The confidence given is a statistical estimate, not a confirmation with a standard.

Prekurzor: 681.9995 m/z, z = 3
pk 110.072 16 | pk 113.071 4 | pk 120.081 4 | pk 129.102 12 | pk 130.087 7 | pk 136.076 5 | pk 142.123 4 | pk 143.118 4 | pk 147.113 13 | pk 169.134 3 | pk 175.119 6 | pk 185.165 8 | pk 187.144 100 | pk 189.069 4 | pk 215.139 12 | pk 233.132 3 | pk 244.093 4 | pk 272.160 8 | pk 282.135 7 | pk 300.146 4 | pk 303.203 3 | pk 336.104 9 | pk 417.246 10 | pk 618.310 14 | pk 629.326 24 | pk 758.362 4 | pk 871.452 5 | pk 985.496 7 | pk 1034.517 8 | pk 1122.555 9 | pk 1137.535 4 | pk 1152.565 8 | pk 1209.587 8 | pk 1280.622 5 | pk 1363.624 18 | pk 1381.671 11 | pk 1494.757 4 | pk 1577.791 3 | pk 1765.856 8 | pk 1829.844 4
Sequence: TIGMM(+15.99)ITASHNLEPDNGVK (60%) or TIGM(+15.99)MITASHNLEPDNGVK (40%)
The doubt is over which residue is modified.
Interpreted peaks, assuming the first: 110.072 = imm. H; 129.102 = y1-H2O; 130.087 = y1-NH3; 147.113 = y1; 187.144 = a2; 189.069 = internal GM; 215.139 = b2; 272.160 = b3; 303.203 = y3; 336.104 = internal GMM(+15.99); 417.246 = y4; 629.326 = y6; 758.362 = y7; 871.452 = y8; 985.496 = y9; 1122.555 = y10; 1209.587 = y11; 1280.622 = y12; 1381.671 = y13; 1494.757 = y14; 1577.791 = y15-CH4SO; 1765.856 = y17-CH4SO; 1829.844 = y17

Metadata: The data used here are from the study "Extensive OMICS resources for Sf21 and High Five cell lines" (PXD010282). The study's record names Spodoptera frugiperda and Trichoplusia ni. The sample: strain: Sf21; material: cells; extract: tryptic peptides, high pH reversed-phase prefractionated; method: MaxQuant Andromeda peak list, HCD FTMS. The proteins underwent trypsin digestion. Fragment peaks have been charge-reduced to 1+ wherever their charge could be determined.